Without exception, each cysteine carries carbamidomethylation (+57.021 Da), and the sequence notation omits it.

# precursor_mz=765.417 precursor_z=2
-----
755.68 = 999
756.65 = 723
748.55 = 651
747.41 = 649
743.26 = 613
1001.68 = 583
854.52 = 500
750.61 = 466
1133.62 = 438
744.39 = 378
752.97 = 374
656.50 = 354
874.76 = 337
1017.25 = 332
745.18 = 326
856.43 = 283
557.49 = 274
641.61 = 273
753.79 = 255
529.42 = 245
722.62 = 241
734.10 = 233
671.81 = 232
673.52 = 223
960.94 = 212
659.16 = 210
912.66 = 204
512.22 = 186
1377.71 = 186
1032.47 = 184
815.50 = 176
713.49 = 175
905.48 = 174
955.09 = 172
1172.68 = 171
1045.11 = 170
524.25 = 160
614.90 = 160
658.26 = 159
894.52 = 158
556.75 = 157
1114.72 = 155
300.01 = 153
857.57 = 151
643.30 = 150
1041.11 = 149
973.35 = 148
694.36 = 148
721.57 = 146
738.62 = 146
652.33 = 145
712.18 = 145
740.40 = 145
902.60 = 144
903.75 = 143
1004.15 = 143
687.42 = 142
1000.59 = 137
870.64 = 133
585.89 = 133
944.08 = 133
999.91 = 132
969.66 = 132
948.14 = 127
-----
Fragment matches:
| m/z | ion |
|---|---|
| 557.49 | y4 |
| 656.50 | y5 |
| 755.68 | y6 |
| 854.52 | y7 |
| 1001.68 | y8 |
| 1114.72 | y9 |
| 529.42 | b5 |
| 1377.71 | b12 |
Peptide candidates:
1. SVDNLFVVVQEFK[+6.0201]	0.99
Chemical formula: C65[13C]6H110N16O21; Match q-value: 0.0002; Protein match: tRNA (guanine(6)-N(2))-methyltransferase THUMP3 (Thumpd3, P97770); Observed mass: 1528.819 Da

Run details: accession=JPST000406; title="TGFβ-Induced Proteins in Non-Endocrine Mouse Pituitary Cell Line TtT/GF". This sample is of Mus musculus origin. Experimental condition: strain: TtT/GF; material: cultured cells; silac mix: vehicle (light) and TGFβ (heavy); fraction: fraction 3. Enzymatic digestion was performed using trypsin. MS used: LTQ Orbitrap. Fragment masses are of low resolution, good to about 0.5 m/z.